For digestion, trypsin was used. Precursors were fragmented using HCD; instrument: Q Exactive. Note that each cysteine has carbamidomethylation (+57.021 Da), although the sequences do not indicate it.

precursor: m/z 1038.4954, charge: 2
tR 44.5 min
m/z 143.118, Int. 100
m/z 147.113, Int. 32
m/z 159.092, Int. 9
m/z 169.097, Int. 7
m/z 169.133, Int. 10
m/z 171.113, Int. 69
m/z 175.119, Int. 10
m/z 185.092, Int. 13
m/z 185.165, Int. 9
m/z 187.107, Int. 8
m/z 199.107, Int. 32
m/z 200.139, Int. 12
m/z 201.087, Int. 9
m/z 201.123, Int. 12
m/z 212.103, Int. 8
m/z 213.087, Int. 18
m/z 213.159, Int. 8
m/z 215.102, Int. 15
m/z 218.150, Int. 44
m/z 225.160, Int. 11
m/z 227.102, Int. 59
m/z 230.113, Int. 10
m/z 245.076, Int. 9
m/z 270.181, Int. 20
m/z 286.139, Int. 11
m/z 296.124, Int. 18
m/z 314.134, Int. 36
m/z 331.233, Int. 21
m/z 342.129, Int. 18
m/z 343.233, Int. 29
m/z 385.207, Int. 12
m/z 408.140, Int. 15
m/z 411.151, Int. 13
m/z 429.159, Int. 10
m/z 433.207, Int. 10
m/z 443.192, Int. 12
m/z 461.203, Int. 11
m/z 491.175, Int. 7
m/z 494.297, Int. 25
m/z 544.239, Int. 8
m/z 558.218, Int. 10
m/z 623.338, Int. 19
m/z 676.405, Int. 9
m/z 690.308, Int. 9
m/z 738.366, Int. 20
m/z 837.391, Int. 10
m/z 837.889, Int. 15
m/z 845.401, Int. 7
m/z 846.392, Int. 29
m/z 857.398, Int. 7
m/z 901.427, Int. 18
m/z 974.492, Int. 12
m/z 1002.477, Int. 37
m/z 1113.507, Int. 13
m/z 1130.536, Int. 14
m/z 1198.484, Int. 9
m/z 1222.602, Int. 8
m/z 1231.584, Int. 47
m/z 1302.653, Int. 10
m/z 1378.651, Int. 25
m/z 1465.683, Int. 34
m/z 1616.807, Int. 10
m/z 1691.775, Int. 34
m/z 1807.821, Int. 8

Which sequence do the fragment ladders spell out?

With m/z 1038.4954 and charge 2+, the precursor has a neutral mass of 2074.976 Da.

y-ion series, C-terminus onward, starting at 19.018 (water plus a proton):
y1 147.113: +128.095 = K
y2 218.150: +71.037 = A
y3 331.233: +113.083 = L/I
y4 494.297: +163.064 = Y
y5 623.338: +129.041 = E
y6 738.366: +115.028 = D
y7 901.427: +163.061 = Y
y8 1002.477: +101.050 = T
y9 1130.536: +128.059 = Q
y10 1231.584: +101.048 = T
y11 1378.651: +147.067 = F
y12 1465.683: +87.032 = S
y14 1691.775: +226.092 = a gap that fits E + P (order open)
From the last y ion to the intact peptide (MH+): 384.21 = a gap that this step does not resolve

b ions: N-terminus first, starting mass one proton (1.007):
b2 171.113: +170.106 = a gap that fits A + V, or G + L/I (order open)
b3 270.181: +99.068 = V
b4 385.207: +115.026 = D
b? 845.401: +460.194 = a gap that this step does not resolve

What the steps support is <170.106>VD<226.092>SFTQTYDEYLAK; they leave the rest open. Each L may be isoleucine.

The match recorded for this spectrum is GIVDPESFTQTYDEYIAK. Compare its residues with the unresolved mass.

GI weighs 170.106, for the gap of 170.106.
PE weighs 226.095, for the gap of 226.092.
Its calculated mass is 2074.974 Da, and the precursor gives 2074.976.

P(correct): 99%
Peak annotations:
147.113,y1
218.150,y2
331.233,y3
494.297,y4
623.338,y5
738.366,y6
901.427,y7
1002.477,y8
1130.536,y9
1231.584,y10
1378.651,y11
1465.683,y12
1691.775,y14
846.392,y14++
171.113,b2
270.181,b3
385.207,b4
845.401,b8
200.139,y2-H2O
201.123,y2-NH3
1113.507,y9-NH3
837.391,y14-H2O++
143.118,a2
185.092,DP-CO internal
185.165,IV-CO internal
187.107,VD-CO internal
199.107,PE-CO internal
212.103,TQ-H2O internal
213.087,DP internal
213.159,IV internal
215.102,VD internal
227.102,PE internal
230.113,TQ internal
245.076,DE internal
296.124,PES-H2O internal
314.134,PES internal
342.129,DPE internal
408.140,YDE internal
429.159,DPES internal
461.203,PESF internal
690.308,PESFTQ internal
837.889,y14-H2O++ 13C